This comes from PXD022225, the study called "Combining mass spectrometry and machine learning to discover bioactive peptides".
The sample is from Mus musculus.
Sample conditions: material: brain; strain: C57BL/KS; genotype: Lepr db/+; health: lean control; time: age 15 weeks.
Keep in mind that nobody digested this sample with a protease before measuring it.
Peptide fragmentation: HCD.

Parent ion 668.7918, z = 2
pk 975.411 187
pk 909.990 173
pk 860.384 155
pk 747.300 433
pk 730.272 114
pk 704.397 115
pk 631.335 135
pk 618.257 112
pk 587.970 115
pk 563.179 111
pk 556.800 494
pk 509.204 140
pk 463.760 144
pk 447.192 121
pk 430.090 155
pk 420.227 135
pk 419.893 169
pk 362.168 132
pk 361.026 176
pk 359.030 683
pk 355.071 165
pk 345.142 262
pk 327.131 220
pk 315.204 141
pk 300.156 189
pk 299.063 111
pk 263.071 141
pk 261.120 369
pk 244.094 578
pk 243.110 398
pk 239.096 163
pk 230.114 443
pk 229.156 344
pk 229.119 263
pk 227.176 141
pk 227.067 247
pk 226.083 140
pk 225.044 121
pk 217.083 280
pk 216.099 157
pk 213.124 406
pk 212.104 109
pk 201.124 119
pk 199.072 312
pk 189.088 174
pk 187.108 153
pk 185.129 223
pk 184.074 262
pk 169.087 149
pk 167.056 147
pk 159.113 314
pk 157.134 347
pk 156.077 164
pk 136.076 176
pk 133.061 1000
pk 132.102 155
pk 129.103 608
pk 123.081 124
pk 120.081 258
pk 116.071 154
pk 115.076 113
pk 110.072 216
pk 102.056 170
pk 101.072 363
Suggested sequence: ALDM[Oxidation]GNEIDTQN
Confidence: very strong
PTMs: oxidation on M4 | Elemental formula: C52H85N15O24S | Error: +5.8 ppm | Backbone bonds with an ion: 9 of 11 | Species: Mus musculus | Measured neutral mass: 1335.569 Da | Order not shown by the fragments: A1-L2, G5-N6
Labelled peaks: 133.061 y1; 244.094 y2-NH3; 747.300 b7; 243.110 y2-H2O; 261.120 y2; 101.072 immonium Q; 157.134 a2; 345.142 y3-NH3; 185.129 b2; 300.156 b3; 975.411 b9; 102.056 immonium E; 860.384 b8; 362.168 y3; 447.192 b4; 730.272 b7-NH3; 618.257 b6